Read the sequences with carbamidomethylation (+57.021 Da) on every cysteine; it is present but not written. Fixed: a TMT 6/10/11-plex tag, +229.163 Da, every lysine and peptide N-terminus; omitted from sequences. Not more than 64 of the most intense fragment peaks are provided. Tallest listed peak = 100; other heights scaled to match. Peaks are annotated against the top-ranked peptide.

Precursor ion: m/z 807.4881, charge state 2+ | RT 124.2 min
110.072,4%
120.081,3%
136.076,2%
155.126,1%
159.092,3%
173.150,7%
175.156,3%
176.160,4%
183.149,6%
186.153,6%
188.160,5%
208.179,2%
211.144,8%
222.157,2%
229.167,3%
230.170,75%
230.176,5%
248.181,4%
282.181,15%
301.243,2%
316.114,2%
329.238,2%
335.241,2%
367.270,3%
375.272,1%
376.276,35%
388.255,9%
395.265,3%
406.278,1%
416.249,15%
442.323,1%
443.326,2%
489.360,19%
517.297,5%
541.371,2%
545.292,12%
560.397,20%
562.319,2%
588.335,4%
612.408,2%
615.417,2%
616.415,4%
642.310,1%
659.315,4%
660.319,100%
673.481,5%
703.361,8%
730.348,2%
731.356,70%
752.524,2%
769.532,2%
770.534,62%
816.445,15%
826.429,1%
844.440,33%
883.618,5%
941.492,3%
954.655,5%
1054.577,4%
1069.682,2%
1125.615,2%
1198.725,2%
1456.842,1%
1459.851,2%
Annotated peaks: 159.092: imm. W; 183.149: internal IP-CO; 211.144: internal IP; 230.170: tag ion; 282.181: internal AIP; 316.114: internal EDA; 376.276: y1; 388.255: a1; 395.265: internal AIPL; 416.249: b1; 489.360: y2; 517.297: a2; 545.292: b2; 560.397: y3; 642.310: b3-H2O; 660.319: b3; 673.481: y4; 703.361: a4; 731.356: b4; 770.534: y5; 816.445: a5; 826.429: b5-H2O; 844.440: b5; 883.618: y6; 941.492: b6; 954.655: y7; 1054.577: b7; 1069.682: y8; 1125.615: b8; 1198.725: y9
Suggested sequence: WEDAIPLALK (confidence 99%)
Elemental formula: C71[13C]8H126N14[15N]2O19 | Calculated mass: 1612.9594 Da | Error: +1.4 ppm | Intensity explained: 85% | Backbone bonds with an ion: 9 of 9 | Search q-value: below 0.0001 | Organism: Homo sapiens | Observed mass: 1612.962 Da

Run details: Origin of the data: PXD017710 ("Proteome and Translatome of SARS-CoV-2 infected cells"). The sample was sourced from Homo sapiens. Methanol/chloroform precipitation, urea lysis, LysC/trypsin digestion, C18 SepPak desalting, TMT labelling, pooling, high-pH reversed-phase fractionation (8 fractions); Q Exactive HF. Sample conditions: run type: fraction series; material: cells; fraction: 6. Cleaved with trypsin. Instrument: Q Exactive HF (fragmentation by HCD).